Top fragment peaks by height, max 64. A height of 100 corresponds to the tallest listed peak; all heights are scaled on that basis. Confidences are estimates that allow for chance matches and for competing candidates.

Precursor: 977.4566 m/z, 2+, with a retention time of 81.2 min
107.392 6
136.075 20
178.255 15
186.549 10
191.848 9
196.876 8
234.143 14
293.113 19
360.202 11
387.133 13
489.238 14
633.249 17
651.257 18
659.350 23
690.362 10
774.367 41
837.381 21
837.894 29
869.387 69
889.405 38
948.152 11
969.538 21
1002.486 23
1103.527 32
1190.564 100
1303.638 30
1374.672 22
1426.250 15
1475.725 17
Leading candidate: GEYETAISTLN[Deamidated]DAVEQGR
Confidence in the match: very high, 99%
Modifications: deamidation on N11 | Elemental formula: C81H128N22O34 | Calculated monoisotopic mass: 1952.8963 Da | Bonds covered: 11 of 17 | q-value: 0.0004 | Observed mass: 1952.899 Da
Annotation:
360.202	y3
489.238	y4
659.350	y6
774.367	y7
889.405	y8
1002.486	y9
1103.527	y10
1190.564	y11
1303.638	y12
1374.672	y13
1475.725	y14
651.257	b6
633.249	b6-18
293.113	internal EY
136.075	Imm-Y

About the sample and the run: Conditions of this sample: organism: Saccharomyces cerevisiae. For digestion, trypsin was used. Acquired with HCD fragmentation.